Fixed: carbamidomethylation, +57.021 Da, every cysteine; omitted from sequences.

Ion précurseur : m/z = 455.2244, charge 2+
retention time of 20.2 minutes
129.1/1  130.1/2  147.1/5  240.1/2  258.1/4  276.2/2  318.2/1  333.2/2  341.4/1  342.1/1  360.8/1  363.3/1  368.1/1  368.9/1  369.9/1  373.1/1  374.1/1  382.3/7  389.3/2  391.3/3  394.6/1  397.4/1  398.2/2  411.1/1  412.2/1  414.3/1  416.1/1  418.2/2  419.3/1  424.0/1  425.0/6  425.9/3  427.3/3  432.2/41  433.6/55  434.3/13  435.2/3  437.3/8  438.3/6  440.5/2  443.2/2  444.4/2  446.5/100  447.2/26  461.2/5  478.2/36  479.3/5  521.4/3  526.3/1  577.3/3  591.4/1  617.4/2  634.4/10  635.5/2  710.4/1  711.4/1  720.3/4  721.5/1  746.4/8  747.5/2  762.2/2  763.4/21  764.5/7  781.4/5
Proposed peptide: (carb)-RYDVGEK (probable)
Chemical formula: C38H60N12O14 | Calculated monoisotopic mass: 908.4352 Da | Error: -1.0 ppm | Bond coverage: 4 of 6
Matched peaks: y1 (147.1) | y2-H2O (258.1) | y2 (276.2) | y4 (432.2) | precursor-H2O 2+ (446.5) | precursor-NH3 2+ (447.2) | b3-NH3 (461.2) | b3 (478.2) | b3 isotope (479.3) | b4 (577.3) | b5 (634.4) | b5 isotope (635.5) | b6-NH3 (746.4) | b6-NH3 isotope (747.5) | b6 (763.4) | b6 isotope (764.5)

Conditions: Sample: Bacillus subtilis subsp. subtilis str. 168. Recorded for this sample: strain: 168 trp+; material: cells; extract: Lys-C digest; method: LTQ Orbitrap Elite, CID. Acquired with CID fragmentation. Expect fragment mass errors of up to 0.5 m/z.